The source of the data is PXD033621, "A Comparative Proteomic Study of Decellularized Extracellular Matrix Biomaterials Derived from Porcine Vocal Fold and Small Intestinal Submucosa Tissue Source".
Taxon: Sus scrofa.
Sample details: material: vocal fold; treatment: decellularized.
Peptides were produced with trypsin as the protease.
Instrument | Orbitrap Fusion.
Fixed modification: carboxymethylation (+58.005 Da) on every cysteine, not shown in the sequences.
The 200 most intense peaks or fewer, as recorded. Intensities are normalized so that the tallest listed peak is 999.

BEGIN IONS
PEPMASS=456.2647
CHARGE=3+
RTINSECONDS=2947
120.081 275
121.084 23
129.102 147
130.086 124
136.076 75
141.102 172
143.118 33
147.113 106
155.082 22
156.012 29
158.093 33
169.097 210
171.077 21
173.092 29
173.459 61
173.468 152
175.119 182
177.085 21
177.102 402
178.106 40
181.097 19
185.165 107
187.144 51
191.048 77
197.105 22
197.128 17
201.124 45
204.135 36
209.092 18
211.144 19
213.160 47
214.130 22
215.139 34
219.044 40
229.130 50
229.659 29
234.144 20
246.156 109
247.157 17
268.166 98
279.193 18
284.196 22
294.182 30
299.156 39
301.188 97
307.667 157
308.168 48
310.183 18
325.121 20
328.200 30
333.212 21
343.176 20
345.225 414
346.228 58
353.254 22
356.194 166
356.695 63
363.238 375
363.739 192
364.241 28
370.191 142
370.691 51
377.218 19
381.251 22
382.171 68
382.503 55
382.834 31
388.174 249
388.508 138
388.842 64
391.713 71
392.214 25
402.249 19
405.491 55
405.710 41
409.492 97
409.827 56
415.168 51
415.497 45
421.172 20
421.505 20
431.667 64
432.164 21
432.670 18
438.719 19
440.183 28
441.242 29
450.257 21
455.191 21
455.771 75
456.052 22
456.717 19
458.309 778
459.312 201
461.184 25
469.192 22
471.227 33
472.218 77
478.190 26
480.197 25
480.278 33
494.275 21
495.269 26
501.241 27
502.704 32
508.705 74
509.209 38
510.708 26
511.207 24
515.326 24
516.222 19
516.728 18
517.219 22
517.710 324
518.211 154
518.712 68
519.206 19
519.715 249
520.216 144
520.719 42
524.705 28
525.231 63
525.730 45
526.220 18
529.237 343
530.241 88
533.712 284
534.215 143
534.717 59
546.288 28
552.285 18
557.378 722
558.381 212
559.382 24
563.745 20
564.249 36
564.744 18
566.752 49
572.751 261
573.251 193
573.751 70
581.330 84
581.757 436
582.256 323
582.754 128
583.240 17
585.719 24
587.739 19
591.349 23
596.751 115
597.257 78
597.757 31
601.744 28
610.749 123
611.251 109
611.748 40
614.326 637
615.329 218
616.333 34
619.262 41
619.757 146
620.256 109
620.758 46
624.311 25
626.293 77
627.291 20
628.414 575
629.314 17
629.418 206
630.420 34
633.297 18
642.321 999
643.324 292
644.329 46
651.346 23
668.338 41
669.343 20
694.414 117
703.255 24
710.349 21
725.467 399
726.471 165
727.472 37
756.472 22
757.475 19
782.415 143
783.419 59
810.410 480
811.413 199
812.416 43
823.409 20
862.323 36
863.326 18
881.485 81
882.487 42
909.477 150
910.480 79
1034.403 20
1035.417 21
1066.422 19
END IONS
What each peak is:
175.119 → y1 +R
246.156 → y2 +A
345.225 → y3 +V
458.309 → y4 +I
229.659 → y4++
557.378 → y5 +V
279.193 → y5++
628.414 → y6 +A
725.467 → y7 +P
363.238 → y7++
214.130 → b2 +GR
343.176 → b3 +E
472.218 → b4 +E
529.237 → b5 +G
642.321 → b6 +L
370.191 → b7++ +P
810.410 → b8 +A
405.710 → b8++
909.477 → b9 +V
158.093 → y1-NH3
229.130 → y2-NH3
328.200 → y3-NH3
197.105 → b2-NH3
624.311 → b6-H2O
501.241 → a5
614.326 → a6
782.415 → a8
881.485 → a9
450.257 → p-H2O+++
141.102 → int PA-CO
169.097 → int PA
185.165 → int VI-CO
211.144 → int LP
213.160 → int VI
268.166 → int GLP
284.196 → int AVI
381.251 → int LPAV
247.157 → y2 iso1
346.228 → y3 iso1
363.739 → y7++ iso1
364.241 → y7++ iso2
370.691 → b7++ iso1
459.312 → y4 iso1
530.241 → b5 iso1
558.381 → y5 iso1
559.382 → y5 iso2
615.329 → a6 iso1
616.333 → a6 iso2
629.418 → y6 iso1
630.420 → y6 iso2
643.324 → b6 iso1
644.329 → b6 iso2
726.471 → y7 iso1
727.472 → y7 iso2
783.419 → a8 iso1
811.413 → b8 iso1
812.416 → b8 iso2
882.487 → a9 iso1
910.480 → b9 iso1
Proposed peptide: GREEGLPAVIVAR
P(correct): 99%
Molecular formula: C59H103N19O18
Theoretical neutral mass: 1365.7728 Da
Precursor error: -0.4 ppm
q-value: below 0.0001
Source protein: Collagen alpha-1(VII) chain (COL7A1, A0A8D1EJ20)